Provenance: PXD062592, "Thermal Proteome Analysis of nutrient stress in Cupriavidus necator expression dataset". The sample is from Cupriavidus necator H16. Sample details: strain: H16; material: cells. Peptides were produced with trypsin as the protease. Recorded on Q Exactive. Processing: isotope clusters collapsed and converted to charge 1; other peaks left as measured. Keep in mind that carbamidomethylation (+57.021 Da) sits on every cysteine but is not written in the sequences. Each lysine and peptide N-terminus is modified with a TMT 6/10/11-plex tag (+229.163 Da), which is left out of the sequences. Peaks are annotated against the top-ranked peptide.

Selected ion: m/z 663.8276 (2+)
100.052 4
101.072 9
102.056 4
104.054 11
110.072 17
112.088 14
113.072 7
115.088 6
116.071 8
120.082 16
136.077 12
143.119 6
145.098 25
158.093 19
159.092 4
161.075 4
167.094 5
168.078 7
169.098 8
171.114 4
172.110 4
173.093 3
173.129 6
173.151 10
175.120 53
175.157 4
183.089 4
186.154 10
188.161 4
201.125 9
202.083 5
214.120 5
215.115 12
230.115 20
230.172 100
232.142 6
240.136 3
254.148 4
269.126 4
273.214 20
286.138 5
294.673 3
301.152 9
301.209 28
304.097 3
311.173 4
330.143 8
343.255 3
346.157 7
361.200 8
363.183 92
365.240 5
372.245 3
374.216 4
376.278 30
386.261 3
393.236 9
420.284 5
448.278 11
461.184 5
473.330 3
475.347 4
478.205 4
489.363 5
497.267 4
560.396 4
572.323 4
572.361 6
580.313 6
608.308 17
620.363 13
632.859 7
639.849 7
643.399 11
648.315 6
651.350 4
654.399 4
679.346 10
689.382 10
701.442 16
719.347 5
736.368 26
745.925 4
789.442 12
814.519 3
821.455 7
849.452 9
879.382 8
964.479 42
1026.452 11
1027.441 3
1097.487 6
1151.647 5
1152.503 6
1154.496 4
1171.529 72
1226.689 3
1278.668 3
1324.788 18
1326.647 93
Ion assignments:
- Imm-M, 104.054
- Imm-R-NH3, 112.088
- Imm-F, 120.082
- y1-NH3, 158.093
- y1, 175.120
- y2-NH3, 215.115
- whole tag, 230.172
- y2, 232.142
- a1, 273.214
- GLD internal, 286.138
- b1, 301.209
- DMG internal, 304.097
- y3-NH3, 346.157
- y3, 363.183
- a2, 420.284
- b2, 448.278
- y4-NH3, 461.184
- y4, 478.205
- a3, 580.313
- b3, 608.308
- y6, 648.315
- a4, 651.350
- b4, 679.346
- y7, 719.347
- b5, 736.368
- a6, 821.455
- b6, 849.452
- y8, 879.382
- b7, 964.479
- y9, 1026.452
- prec, 1326.647
Shortlist:
- AFCAGLDMGR, confident, 99%
Modified residues: only the fixed ones
Chemical formula: C53[13C]4H92N15[15N]O16S2
Monoisotopic mass: 1325.6423 Da
Explained intensity: 54%
Cleavages seen: 9 of 9
Protein match: Enoyl-CoA hydratase (H16_A3594, Q0K5R9)
Taxon: Cupriavidus necator
Precursor neutral mass: 1325.641 Da